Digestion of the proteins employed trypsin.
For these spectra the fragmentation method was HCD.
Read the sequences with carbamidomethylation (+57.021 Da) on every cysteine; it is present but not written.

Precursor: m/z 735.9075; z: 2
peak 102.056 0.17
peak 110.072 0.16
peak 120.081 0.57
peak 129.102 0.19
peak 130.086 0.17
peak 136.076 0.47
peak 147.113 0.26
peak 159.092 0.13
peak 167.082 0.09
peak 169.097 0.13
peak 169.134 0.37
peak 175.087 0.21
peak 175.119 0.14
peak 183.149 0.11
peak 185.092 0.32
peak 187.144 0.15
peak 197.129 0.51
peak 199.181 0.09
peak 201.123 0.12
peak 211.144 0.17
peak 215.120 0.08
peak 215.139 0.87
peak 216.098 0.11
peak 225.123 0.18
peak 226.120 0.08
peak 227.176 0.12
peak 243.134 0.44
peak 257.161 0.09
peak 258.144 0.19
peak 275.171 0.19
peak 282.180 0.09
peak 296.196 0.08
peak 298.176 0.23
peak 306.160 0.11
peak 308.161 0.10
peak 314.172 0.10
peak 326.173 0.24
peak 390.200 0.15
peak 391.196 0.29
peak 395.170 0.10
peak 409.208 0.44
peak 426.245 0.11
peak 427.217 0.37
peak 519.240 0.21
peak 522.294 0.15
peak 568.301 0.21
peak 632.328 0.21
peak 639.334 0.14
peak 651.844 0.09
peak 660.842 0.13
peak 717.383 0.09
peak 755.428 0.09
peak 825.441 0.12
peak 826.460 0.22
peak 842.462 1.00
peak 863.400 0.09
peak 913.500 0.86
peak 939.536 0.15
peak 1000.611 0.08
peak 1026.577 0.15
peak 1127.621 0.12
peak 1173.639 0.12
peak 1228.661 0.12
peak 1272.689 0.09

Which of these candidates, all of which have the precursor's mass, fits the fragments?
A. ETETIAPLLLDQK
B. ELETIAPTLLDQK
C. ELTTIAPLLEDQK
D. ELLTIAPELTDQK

It is C, ELTTIAPLLEDQK. Matched b and y ions stand at 3 for A, 5 for B, 11 for C and 5 for D.

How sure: 99%
Ions assigned: 147.113 is y1 | 275.171 is y2 | 390.200 is y3 | 519.240 is y4 | 632.328 is y5 | 842.462 is y7 | 913.500 is y8 | 1026.577 is y9 | 1127.621 is y10 | 1228.661 is y11 | 243.134 is b2 | 129.102 is y1-H2O | 130.086 is y1-NH3 | 257.161 is y2-H2O | 258.144 is y2-NH3 | 825.441 is y7-NH3 | 225.123 is b2-H2O | 326.173 is b3-H2O | 427.217 is b4-H2O | 102.056 is a1 | 215.139 is a2 | 169.097 is int. AP | 183.149 is int. PL-CO | 199.181 is int. LL-CO | 211.144 is int. PL | 227.176 is int. LL | 282.180 is int. IAP | 568.301 is int. PLLED